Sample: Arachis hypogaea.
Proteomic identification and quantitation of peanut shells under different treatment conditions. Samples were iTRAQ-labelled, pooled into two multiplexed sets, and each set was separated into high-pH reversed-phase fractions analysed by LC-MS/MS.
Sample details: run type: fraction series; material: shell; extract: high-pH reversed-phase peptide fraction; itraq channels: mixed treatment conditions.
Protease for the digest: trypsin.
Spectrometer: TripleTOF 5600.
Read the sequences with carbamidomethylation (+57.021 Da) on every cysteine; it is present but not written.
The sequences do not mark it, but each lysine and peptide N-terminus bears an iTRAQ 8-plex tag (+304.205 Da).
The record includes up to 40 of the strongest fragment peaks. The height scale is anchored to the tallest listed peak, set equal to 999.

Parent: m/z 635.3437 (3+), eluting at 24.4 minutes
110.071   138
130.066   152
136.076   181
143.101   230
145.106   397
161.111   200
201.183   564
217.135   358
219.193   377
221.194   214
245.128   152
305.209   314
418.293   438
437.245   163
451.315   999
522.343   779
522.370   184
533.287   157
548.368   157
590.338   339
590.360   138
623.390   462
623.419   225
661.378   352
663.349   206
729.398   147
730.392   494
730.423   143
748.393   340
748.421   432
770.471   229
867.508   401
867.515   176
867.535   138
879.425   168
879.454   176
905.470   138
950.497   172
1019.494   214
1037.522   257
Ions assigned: whole tag at 305.21 | b(1) at 418.29 | y(1) at 451.32 | b(3) at 590.34 | b(4) at 661.38 | b(5)-18 at 730.39 | b(5) at 748.42 | y(4) at 770.47 | y(5) at 867.52 | b(6) at 879.45 | b(7) at 950.50 | b(8)-18 at 1019.49 | b(8) at 1037.52
Proposed peptides:
#1 LGDASMASPFTAK: 99%
Modified residues: only the fixed ones
Elemental formula: C70[13C]14H138N20[15N]2O25S
Monoisotopic mass: 1903.0335 Da
Mass error: -12.7 ppm
Intensity explained: 40%
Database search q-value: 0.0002
Residues the ladder does not order: G2-D3, F10-A12